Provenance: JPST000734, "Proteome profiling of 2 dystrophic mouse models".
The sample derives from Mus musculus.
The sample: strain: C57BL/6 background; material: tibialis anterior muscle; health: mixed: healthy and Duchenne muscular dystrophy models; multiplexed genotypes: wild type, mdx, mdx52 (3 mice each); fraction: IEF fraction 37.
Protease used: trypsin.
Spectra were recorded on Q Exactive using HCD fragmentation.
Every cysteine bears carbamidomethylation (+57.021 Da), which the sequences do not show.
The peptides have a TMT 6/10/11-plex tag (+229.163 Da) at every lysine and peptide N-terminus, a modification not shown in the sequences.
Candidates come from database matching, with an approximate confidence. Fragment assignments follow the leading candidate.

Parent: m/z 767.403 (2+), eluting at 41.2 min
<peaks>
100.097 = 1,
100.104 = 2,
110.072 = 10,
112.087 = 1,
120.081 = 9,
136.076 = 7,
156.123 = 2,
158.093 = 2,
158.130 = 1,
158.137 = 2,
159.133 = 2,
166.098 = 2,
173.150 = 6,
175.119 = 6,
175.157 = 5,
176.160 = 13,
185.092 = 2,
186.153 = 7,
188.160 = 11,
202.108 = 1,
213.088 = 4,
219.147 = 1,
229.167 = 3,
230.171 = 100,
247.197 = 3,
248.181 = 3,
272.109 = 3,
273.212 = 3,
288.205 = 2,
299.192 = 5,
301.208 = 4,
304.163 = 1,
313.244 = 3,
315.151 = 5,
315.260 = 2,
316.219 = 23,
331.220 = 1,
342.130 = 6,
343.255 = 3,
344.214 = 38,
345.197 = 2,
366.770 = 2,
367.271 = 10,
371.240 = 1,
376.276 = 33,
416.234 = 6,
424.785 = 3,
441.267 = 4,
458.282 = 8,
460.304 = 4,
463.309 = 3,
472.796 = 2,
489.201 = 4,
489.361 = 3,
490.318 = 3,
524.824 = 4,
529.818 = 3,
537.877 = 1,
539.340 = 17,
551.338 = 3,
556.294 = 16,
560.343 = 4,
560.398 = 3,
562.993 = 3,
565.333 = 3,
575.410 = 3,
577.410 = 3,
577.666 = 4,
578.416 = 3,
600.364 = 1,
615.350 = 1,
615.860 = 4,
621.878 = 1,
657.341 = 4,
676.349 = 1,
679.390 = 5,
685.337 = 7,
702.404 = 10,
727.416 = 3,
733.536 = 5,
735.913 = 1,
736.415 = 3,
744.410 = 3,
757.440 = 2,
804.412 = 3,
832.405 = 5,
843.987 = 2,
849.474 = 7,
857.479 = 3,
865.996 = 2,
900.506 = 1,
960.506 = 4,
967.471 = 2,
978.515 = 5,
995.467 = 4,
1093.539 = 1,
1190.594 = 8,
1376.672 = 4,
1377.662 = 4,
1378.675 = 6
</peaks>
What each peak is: {"y1 +K": 376.276, "y2 +Y": 539.340, "y3 +Y": 702.404, "y4 +F": 849.474, "y5 +E": 978.515, "y6 +D": 1093.539, "y7 +P": 1190.594, "b1 +N": 344.214, "b2 +P": 441.267, "b3 +D": 556.294, "b4 +E": 685.337, "b5 +F": 832.405, "b6 +Y": 995.467, "y5-H2O": 960.506, "a1": 316.219, "a4": 657.341, "a5": 804.412, "a6": 967.471, "int PDE": 342.130, "int PDEF": 489.201, "imm. F": 120.081, "imm. Y": 136.076, "cleaved tag": 230.171}
Match: NPDEFYYK
Probability correct: 0.99
Calculated mass: 1532.7917 Da
Explained intensity: 55%
Bonds covered: 7 of 7
Taxon: Mus musculus
Observed mass: 1532.791 Da
Order not fixed by the main ion series: none